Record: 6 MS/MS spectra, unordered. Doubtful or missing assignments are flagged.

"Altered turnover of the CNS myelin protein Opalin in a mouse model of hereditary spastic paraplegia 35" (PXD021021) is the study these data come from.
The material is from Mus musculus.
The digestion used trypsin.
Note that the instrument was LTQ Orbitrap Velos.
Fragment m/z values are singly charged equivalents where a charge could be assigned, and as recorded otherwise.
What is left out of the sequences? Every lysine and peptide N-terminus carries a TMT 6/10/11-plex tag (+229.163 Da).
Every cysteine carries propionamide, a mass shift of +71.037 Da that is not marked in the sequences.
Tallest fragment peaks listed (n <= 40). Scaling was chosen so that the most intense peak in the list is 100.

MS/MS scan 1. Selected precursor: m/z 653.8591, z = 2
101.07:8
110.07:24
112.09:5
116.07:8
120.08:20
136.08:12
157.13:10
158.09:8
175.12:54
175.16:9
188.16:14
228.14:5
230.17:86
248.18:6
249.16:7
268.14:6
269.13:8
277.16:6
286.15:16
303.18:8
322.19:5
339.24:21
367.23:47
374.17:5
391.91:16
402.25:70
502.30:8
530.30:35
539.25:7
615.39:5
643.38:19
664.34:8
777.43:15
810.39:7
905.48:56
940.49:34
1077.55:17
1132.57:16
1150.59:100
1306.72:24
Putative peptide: HYLFDVQR
Estimated probability: 99%
Fragment annotation: {"tag ion": 230.17, "y3": 402.25, "b5": 905.48, "y1": 175.12, "b1": 367.23, "b2": 530.30, "y7": 940.49, "parent": 1306.72, "H immonium": 110.07, "a1": 339.24, "F immonium": 120.08, "b3": 643.38, "y2-NH3": 286.15, "y6": 777.43, "Y immonium": 136.08, "y1-NH3": 158.09, "y2": 303.18, "Q immonium": 101.07, "a2": 502.30, "y5": 664.34, "YL-CO internal": 249.16, "YLFD internal": 539.25, "YL internal": 277.16, "R-NH3 immonium": 112.09, "a3": 615.39, "VQ internal": 228.14}

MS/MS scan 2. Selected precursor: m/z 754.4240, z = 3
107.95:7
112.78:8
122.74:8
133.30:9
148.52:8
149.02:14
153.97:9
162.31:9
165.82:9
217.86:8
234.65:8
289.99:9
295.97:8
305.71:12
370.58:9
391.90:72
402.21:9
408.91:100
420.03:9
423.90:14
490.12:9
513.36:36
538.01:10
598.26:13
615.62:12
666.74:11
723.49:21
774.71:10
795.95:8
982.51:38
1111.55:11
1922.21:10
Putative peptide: AVLPLLDAQEPCYLLFR
Estimated probability: 90%
Fragment annotation: {"y7": 982.51, "b3": 513.36, "b5": 723.49, "y8": 1111.55}

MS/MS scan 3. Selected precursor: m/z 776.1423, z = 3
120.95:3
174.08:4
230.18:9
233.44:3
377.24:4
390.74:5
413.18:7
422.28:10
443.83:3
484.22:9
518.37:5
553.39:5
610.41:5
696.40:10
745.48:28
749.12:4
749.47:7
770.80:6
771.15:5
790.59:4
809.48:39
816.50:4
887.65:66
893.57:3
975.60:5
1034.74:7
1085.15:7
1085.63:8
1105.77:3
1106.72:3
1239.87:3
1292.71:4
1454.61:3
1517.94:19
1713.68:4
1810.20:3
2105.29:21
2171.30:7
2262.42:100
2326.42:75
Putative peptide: FFDSKHKLM(ox)IK
Estimated probability: 90%
Fragment annotation: {"parent": 2326.42, "y4": 749.47, "y10++": 975.60, "b1": 377.24, "y5": 1106.72}

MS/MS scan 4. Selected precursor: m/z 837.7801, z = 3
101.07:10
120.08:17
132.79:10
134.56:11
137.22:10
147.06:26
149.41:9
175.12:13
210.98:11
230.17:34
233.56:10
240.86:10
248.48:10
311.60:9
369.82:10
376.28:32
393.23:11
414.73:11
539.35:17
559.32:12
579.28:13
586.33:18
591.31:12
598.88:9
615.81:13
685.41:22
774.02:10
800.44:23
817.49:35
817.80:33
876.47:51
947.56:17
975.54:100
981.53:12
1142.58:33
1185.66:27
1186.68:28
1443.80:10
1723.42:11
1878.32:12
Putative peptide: YPLESGVPLPSPMDLM(ox)YK
Estimated probability: 60%
Not ruled out: YPLESGVPLPSPM(ox)DLMYK - 30%
Fragment annotation (best match): {"b7": 975.54, "b6": 876.47, "tag ion": 230.17, "y7": 1142.58, "y1": 376.28, "b9": 1185.66, "y2": 539.35, "y6-CH4SO": 981.53, "b1": 393.23}

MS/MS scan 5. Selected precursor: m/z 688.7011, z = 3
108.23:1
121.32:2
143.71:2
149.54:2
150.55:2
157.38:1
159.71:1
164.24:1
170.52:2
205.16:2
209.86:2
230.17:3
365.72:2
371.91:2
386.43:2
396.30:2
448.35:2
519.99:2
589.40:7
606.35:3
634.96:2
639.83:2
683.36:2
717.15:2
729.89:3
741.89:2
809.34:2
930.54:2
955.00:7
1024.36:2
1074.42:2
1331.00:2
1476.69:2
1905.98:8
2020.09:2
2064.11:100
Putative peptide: TFQPGSWTPEDGKR
Estimated probability: 60%
Fragment annotation: {"y3": 589.40, "y11++": 729.89, "b3": 606.35, "tag ion": 230.17, "y6": 930.54}

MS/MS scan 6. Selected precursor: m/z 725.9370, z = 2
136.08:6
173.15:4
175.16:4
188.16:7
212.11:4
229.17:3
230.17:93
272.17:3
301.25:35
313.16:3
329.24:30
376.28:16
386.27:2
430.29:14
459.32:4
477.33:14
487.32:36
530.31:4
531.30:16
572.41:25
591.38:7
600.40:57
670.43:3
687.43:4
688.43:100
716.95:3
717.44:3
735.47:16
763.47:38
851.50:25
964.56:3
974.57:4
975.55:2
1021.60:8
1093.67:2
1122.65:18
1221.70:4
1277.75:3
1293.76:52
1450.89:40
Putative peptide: VTGLYPNTK
Estimated probability: 99%
Fragment annotation: {"y4": 688.43, "tag ion": 230.17, "b4": 600.40, "parent": 1450.89, "b5": 763.47, "b3": 487.32, "a1": 301.25, "b1": 329.24, "y5": 851.50, "a4": 572.41, "y8": 1122.65, "a5": 735.47, "y1": 376.28, "b2": 430.29, "y2": 477.33, "y7": 1021.60, "y3": 591.38, "Y immonium": 136.08, "b7": 974.57, "a3": 459.32, "PN internal": 212.11, "TGL internal": 272.17, "parent-NH3++": 717.44, "parent-H2O++": 716.95, "y4-H2O": 670.43}